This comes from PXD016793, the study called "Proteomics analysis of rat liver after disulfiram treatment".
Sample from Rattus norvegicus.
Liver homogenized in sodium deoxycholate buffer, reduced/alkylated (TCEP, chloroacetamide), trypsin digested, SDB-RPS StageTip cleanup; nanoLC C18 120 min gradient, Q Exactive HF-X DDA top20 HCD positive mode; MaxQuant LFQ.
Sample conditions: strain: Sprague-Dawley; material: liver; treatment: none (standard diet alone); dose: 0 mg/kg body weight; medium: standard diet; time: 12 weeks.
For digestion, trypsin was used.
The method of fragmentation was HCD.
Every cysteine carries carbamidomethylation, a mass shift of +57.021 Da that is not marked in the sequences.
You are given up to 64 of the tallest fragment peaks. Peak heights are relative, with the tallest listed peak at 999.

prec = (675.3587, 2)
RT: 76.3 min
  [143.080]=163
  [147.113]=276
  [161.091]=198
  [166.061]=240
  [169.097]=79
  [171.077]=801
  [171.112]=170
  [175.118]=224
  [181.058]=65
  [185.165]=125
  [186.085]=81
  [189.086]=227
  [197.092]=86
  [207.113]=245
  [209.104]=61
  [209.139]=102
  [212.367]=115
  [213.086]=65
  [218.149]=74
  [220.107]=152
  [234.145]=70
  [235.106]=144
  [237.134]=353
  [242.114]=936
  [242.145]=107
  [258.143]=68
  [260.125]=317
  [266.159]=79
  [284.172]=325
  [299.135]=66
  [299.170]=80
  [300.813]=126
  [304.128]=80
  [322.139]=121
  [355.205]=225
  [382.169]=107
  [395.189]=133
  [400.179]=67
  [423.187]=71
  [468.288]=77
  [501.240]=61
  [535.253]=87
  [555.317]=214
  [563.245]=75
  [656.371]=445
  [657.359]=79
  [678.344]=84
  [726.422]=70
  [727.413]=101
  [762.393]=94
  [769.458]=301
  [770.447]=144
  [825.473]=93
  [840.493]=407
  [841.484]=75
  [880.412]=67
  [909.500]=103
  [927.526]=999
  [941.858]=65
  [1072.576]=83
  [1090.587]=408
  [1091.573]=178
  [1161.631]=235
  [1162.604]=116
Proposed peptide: STAYSALTSIAHK
ID confidence: 99%
Modifications: none
Molecular formula: C59H96N16O20
Error: +3.1 ppm
Bonds covered: 11 of 12
Protein: Cytosolic Fe-S cluster assembly factor NUBP2 (Nubp2, Q68FS1)
Location: 249-261
Organism: Rattus norvegicus
Neutral mass: 1348.703 Da
Fragment ions:
- y1, 147.113
- y2, 284.172
- y3, 355.205
- y4, 468.288
- y5, 555.317
- y6, 656.371
- y7, 769.458
- y8, 840.493
- y9, 927.526
- y10, 1090.587
- y11, 1161.631
- b2, 189.086
- b3, 260.125
- b4, 423.187
- y2-H2O, 266.159
- y10-H2O, 1072.576
- b2-H2O, 171.077
- b3-H2O, 242.114
- b6-H2O, 563.245
- a2, 161.091
- internal AY-CO, 207.113
- internal AH, 209.104
- internal AY, 235.106
- internal AYS-H2O, 304.128
- internal AYS, 322.139